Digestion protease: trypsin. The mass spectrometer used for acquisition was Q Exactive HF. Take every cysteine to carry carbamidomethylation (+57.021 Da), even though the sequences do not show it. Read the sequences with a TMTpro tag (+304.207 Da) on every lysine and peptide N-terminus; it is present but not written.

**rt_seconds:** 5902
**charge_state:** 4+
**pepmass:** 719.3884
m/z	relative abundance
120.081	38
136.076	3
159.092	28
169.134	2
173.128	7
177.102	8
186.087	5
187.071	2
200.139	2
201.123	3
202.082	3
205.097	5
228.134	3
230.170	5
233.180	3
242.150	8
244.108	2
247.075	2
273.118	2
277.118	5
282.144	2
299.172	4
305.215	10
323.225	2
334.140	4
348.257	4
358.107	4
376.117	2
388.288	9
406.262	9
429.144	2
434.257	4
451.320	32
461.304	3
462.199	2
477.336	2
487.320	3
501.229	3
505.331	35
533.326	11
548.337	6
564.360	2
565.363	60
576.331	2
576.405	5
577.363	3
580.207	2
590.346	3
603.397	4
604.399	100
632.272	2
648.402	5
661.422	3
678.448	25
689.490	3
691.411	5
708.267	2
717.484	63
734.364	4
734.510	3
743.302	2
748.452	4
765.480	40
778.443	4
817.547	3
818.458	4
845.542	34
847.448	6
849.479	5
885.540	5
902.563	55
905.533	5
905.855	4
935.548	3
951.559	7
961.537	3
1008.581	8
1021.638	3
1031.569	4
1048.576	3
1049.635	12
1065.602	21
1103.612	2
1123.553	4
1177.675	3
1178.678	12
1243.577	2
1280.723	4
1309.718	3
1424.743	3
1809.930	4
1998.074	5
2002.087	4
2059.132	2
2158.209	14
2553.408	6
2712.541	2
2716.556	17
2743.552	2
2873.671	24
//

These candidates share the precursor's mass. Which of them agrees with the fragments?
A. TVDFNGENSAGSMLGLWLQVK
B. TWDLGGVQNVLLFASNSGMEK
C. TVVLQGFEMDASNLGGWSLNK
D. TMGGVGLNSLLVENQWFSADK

The peptide is TVVLQGFEMDASNLGGWSLNK (C).

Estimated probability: 99%
Assigned peaks:
451.320  y(1)
565.363  y(2)
678.448  y(3)
765.480  y(4)
951.559  y(5)
1008.581  y(6)
1065.602  y(7)
406.262  b(1)
505.331  b(2)
604.399  b(3)
717.484  b(4)
845.542  b(5)
902.563  b(6)
1049.635  b(7)
1178.678  b(8)
1309.718  b(9)
1424.743  b(10)
1809.930  b(14)
548.337  y(2)-NH3
661.422  y(3)-NH3
748.452  y(4)-NH3
1048.576  y(7)-NH3
487.320  b(2)-H2O
885.540  b(6)-NH3
477.336  a(2)
576.405  a(3)
689.490  a(4)
817.547  a(5)
1021.638  a(7)
173.128  internal SL-CO
177.102  internal GF-CO
186.087  internal QG
187.071  internal DA
200.139  internal NL-CO
201.123  internal SL
202.082  internal SN
205.097  internal GF
228.134  internal NL
242.150  internal LQ
244.108  internal GW
247.075  internal MD
273.118  internal ASN
277.118  internal FE
299.172  internal LQG
334.140  internal GFE
358.107  internal EMD-H2O
376.117  internal EMD
462.199  internal QGFE
120.081  imm. F
159.092  imm. W
305.215  intact tag